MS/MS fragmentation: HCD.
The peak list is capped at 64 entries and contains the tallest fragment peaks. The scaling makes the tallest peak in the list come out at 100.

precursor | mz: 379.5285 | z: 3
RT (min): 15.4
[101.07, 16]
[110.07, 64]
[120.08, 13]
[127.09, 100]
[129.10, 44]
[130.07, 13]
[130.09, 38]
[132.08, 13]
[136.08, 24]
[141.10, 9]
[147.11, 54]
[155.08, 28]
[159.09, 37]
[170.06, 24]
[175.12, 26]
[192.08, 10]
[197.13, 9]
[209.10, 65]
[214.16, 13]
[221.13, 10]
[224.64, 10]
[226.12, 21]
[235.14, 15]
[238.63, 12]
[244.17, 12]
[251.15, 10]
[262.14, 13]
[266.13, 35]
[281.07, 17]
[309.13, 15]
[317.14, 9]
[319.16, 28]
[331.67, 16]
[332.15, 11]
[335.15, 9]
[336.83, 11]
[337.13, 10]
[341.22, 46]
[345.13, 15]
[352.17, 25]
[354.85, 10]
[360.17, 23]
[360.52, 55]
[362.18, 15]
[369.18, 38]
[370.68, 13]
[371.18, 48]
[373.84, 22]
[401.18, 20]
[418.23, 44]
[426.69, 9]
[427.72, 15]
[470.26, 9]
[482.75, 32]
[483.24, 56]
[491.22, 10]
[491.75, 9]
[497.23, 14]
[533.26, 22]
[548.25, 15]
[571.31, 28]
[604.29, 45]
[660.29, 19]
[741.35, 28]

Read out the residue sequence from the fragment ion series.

Since the precursor at m/z 379.5285 has charge 3+, its neutral mass is 1135.564 Da.

The y-ion series, read from the C-terminus, with a start of 19.018 (water plus a proton):
y1 147.11: +128.09 = K
y2 262.14: +115.03 = D
y3 319.16: +57.02 = G
y4 418.23: +99.07 = V
y5 533.26: +115.03 = D
y6 604.29: +71.03 = A
y7 741.35: +137.06 = H
What remains between the final y ion and the whole peptide (MH+)? 395.22 = a stretch of undetermined residues

These singly charged ions give only part of the sequence: <gap 395.22>HADVGDK.

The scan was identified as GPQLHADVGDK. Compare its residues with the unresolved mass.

GPQL accounts for the 395.22 gap (calc. 395.217).
Its calculated mass is 1135.562 Da, and the precursor gives 1135.564.

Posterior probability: 99%
Fragment assignments:
101.07: Q immonium
110.07: H immonium
127.09: a2
129.10: y1-H2O
130.09: y1-NH3
147.11: y1
155.08: b2
209.10: internal-HA
226.12: internal-PQ
251.15: internal-LH
262.14: y2
319.16: y3
360.52: y10^3+
371.18: y7^2+
418.23: y4
427.72: y8^2+
482.75: y9-H2O^2+
483.24: y9-NH3^2+
491.75: y9^2+
533.26: y5
604.29: y6
741.35: y7